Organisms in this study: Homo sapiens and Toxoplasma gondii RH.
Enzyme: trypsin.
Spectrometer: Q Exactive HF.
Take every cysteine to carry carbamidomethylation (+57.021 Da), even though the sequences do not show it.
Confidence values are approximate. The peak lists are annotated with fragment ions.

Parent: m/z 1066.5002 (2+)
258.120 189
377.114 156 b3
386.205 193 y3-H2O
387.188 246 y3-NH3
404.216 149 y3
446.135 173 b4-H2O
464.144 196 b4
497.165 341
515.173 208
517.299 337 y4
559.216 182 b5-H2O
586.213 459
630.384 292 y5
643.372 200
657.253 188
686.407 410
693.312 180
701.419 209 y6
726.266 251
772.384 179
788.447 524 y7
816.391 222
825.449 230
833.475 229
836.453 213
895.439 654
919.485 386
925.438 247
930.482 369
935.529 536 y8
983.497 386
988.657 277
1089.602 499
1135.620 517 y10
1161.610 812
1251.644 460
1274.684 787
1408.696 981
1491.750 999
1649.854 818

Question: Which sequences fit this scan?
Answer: M(ox)NDSLM(ox)SADSLFSALIQEK (confidence 0.99)